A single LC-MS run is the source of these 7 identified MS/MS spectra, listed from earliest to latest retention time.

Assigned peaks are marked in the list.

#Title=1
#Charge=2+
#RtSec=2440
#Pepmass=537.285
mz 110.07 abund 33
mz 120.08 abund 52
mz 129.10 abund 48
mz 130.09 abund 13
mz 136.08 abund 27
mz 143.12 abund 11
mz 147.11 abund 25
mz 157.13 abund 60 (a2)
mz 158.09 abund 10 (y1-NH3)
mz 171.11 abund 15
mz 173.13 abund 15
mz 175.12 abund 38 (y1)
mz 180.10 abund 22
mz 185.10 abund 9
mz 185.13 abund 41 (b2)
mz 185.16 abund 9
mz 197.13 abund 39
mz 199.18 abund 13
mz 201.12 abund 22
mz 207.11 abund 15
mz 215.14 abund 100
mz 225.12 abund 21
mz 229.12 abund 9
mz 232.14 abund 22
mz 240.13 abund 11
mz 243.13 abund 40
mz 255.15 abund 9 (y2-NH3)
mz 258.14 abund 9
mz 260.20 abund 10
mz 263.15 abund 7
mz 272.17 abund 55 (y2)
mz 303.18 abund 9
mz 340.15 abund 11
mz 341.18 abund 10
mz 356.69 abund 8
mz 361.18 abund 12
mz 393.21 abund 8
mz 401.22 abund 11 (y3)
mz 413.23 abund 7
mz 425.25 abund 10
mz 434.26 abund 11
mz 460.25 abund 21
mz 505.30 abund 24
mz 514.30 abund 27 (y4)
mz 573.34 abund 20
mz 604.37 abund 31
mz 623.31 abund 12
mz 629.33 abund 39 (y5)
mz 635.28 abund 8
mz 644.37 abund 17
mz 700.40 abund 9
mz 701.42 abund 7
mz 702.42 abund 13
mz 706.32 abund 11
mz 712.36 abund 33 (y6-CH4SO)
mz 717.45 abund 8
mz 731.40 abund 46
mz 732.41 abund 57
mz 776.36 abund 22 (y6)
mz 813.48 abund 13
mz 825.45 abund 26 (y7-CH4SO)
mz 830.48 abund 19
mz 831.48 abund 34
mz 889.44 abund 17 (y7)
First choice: ALLM(ox)DLEPR
ID confidence: almost certain, 99%

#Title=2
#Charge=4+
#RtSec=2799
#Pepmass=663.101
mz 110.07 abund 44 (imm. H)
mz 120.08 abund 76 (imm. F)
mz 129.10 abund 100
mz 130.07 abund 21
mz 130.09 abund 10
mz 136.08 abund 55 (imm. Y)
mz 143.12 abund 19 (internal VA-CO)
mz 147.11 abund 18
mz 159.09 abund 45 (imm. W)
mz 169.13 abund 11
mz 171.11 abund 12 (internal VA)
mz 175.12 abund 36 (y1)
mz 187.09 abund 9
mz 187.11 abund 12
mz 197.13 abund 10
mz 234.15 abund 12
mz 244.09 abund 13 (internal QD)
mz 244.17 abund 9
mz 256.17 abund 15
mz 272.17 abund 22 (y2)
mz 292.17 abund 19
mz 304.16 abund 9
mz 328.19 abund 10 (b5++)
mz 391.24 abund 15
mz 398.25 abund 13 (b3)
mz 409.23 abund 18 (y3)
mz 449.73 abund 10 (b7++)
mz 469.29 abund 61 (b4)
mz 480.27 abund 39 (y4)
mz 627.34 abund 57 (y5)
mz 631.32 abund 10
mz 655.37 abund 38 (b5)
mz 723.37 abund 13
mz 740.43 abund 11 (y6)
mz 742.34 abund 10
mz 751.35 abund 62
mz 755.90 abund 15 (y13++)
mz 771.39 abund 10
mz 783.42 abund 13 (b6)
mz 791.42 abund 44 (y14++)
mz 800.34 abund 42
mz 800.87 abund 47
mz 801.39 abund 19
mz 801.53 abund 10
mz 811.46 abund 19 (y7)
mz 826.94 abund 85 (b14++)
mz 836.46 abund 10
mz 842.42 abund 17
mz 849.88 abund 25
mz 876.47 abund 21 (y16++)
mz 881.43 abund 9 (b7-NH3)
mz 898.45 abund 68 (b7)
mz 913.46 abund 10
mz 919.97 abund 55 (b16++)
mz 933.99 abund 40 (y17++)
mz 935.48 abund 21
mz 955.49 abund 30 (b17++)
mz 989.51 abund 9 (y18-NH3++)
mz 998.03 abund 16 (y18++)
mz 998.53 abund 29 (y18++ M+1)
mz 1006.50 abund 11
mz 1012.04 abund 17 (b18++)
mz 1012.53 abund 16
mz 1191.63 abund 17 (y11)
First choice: RQLAWQDVAAYRPPADALFAHPR
ID confidence: almost certain, 99%

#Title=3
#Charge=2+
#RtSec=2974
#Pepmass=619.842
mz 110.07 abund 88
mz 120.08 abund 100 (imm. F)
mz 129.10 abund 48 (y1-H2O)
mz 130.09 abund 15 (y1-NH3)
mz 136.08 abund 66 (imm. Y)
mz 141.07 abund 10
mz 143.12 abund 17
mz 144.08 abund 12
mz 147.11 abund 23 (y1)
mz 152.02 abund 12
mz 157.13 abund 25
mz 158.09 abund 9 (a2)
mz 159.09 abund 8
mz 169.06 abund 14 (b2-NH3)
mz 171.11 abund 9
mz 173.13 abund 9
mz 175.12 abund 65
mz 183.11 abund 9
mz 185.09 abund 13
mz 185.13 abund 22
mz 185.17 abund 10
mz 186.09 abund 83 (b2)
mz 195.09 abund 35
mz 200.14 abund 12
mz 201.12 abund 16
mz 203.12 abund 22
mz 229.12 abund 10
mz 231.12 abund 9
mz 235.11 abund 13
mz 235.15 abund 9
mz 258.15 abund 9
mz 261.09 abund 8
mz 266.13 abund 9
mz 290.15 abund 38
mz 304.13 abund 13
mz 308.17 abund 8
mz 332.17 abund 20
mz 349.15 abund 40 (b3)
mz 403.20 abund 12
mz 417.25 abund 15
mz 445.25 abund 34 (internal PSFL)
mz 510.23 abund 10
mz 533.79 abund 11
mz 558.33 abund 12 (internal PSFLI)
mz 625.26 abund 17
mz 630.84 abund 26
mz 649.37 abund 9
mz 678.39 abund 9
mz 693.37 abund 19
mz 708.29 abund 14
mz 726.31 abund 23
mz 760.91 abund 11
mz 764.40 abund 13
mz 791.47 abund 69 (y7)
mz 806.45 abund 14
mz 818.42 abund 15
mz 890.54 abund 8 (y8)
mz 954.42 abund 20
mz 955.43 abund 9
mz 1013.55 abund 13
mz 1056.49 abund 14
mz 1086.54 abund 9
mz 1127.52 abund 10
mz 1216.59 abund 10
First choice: ANYVPSFLISK
ID confidence: highly likely, 90%

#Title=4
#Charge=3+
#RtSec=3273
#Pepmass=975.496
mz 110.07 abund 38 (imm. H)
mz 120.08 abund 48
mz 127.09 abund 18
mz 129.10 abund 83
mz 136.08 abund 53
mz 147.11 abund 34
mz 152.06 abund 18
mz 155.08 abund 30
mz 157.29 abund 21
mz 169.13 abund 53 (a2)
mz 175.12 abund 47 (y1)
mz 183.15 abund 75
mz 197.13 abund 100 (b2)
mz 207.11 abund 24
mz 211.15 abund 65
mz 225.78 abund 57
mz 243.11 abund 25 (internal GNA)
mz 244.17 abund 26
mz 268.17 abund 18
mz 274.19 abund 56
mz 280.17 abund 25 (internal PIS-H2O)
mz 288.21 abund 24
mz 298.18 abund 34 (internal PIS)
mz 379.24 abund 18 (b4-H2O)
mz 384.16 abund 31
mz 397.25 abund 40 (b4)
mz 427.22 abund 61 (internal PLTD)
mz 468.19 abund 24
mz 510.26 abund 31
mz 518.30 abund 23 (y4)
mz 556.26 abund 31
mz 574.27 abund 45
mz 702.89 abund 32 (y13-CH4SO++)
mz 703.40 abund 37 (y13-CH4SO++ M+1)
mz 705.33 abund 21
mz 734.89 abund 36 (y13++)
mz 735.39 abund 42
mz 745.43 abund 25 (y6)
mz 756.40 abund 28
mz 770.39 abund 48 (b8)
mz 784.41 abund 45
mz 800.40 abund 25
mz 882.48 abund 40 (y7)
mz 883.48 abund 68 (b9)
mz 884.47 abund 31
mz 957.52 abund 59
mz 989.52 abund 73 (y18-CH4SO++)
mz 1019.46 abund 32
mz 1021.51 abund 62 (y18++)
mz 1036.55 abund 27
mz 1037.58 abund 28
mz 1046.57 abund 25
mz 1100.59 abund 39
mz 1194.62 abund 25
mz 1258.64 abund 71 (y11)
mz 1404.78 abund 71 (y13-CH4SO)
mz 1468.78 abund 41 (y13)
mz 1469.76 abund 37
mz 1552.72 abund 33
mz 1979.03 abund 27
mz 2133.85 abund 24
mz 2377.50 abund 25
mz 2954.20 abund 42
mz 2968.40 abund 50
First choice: VPISMGNALPLTDM(ox)PLGTAM(ox)HNIEITR
ID confidence: highly likely, 90%

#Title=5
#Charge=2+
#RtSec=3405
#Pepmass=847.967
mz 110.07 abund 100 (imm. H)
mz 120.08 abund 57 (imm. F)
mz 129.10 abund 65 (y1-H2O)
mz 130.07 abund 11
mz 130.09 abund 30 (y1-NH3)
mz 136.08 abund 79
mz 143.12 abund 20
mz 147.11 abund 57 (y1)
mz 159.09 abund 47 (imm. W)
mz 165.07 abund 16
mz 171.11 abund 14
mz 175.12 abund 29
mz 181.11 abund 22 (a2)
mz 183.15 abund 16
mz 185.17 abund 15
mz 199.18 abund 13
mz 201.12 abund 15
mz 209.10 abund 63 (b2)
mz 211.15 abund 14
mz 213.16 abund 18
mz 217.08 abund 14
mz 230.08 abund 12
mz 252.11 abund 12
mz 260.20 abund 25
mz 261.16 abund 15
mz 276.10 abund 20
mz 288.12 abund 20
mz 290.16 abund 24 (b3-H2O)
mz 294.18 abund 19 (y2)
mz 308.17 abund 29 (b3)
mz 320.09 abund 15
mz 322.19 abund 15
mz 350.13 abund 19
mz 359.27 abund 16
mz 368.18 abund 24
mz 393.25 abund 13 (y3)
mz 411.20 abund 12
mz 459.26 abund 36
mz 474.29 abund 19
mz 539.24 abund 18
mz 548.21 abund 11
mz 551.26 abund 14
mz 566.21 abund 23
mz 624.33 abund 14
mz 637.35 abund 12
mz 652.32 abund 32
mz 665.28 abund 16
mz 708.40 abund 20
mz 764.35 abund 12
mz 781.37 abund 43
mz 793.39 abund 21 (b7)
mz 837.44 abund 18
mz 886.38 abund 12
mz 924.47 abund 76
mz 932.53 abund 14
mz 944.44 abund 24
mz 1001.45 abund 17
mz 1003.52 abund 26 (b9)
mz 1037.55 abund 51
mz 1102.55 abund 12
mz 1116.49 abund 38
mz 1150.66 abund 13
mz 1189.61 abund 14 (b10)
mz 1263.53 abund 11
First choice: HAVIQDEPLWIVFK
ID confidence: almost certain, 99%

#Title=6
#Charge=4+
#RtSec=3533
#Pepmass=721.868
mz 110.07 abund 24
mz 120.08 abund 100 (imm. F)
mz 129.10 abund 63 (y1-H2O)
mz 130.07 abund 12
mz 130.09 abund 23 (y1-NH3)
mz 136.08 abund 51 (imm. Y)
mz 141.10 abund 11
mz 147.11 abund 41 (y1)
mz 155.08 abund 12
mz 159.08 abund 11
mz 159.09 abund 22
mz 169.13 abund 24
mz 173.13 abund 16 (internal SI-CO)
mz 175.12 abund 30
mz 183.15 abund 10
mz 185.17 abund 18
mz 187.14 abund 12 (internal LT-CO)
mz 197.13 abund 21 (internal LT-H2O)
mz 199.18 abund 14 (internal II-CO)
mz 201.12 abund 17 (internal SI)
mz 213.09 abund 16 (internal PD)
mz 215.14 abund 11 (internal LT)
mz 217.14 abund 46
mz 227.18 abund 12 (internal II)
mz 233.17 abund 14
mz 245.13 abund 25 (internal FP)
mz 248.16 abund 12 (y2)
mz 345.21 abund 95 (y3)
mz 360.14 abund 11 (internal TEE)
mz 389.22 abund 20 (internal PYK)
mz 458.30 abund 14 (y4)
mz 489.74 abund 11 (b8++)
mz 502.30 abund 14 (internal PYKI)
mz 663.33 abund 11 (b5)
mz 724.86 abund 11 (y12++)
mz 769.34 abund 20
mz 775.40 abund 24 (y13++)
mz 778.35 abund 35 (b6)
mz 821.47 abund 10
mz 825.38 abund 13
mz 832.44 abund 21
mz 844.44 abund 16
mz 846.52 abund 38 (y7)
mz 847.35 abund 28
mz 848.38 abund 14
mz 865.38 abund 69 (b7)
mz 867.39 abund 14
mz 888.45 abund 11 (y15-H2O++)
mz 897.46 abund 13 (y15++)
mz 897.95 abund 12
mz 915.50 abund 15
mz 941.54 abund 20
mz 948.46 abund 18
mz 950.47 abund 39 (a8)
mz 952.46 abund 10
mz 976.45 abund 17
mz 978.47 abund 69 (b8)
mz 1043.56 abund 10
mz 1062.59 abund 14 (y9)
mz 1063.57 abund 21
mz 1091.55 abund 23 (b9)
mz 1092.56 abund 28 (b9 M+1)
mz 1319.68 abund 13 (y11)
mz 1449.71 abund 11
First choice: FRFPDDSIIMLTEEQTDPYKIPTK
ID confidence: almost certain, 99%

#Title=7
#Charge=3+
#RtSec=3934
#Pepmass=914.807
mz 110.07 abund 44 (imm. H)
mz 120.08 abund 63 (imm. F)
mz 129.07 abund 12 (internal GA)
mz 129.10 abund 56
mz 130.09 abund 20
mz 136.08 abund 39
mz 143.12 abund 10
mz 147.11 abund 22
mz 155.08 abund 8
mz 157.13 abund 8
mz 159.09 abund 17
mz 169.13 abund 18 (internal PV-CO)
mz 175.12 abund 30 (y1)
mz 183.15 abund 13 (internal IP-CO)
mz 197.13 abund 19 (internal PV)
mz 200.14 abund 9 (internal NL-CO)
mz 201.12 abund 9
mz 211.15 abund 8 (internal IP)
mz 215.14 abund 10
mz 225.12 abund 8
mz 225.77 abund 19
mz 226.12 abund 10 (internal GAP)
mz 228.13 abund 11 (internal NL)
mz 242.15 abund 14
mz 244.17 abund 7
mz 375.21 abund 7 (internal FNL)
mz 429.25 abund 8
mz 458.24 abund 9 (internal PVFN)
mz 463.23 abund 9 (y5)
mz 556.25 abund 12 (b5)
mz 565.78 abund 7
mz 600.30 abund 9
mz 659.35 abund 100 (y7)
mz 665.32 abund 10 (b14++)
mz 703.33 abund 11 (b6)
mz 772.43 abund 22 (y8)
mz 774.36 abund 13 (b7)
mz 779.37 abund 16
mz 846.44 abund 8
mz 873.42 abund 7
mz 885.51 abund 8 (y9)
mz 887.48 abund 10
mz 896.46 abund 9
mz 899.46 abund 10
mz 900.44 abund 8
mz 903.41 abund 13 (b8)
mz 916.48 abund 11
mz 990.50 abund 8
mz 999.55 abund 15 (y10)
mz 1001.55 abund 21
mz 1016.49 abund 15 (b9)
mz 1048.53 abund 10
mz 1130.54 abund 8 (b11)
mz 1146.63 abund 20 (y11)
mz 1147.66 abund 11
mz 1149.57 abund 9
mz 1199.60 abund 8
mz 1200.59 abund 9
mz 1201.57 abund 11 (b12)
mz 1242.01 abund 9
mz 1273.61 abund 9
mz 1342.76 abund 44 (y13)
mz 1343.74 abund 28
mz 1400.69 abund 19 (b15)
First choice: AFHEAFAELGGAAGAPVFNLIPVSGSGR
ID confidence: almost certain, 99%

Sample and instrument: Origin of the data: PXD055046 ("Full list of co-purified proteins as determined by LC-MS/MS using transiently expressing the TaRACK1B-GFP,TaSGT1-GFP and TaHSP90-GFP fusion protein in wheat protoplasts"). Organism of origin: Triticum aestivum. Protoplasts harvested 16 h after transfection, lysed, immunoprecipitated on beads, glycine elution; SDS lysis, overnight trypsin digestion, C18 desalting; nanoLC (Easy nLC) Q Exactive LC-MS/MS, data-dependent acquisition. Sample conditions: material: protoplasts; genotype: transient expression of TaSGT1-GFP; treatment: bait TaSGT1-GFP; time: 16 h after transfection; extract: immunoprecipitation eluate. The digesting enzyme was trypsin. Fragmentation was carried out by HCD.